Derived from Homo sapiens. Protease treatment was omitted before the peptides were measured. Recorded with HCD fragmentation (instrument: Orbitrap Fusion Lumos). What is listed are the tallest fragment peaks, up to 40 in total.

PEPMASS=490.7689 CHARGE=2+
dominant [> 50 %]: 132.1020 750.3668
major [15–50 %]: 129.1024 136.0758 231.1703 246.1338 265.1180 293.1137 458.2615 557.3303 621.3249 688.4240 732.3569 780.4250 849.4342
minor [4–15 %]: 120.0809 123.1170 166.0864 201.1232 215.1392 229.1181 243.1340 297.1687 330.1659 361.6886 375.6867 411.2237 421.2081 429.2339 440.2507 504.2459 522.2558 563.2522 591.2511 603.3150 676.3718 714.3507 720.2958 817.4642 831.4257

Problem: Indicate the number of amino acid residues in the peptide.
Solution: Residues: 8.

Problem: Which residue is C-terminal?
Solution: Leucine or isoleucine [L/I].

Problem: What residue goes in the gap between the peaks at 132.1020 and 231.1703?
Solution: gap=99.0683; residue=valine (V); residue mass=99.0684

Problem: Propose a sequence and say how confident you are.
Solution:
#1 YEKTVEVL (0.99)

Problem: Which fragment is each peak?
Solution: 132.1020 [y1] | 136.0758 [imm Y] | 201.1232 [TV internal] | 229.1181 [VE internal] | 231.1703 [y2] | 265.1180 [a2] | 293.1137 [b2] | 330.1659 [TVE internal] | 375.6867 [b6^2] | 421.2081 [b3] | 429.2339 [TVEV internal] | 458.2615 [EKTV internal] | 504.2459 [b4-18] | 522.2558 [b4] | 603.3150 [b5-18] | 621.3249 [b5] | 688.4240 [y6] | 732.3569 [b6-18] | 750.3668 [b6] | 817.4642 [y7] | 831.4257 [b7-18] | 849.4342 [b7]

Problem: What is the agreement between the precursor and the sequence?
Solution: Calc. m/z 490.7686, error +0.6 ppm.

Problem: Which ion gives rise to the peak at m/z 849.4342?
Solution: At m/z 849.4342: b7, corresponding to the first 7 residues (YEKTVEV), charge 1+.

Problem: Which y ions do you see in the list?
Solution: y1, y2, y6 and y7.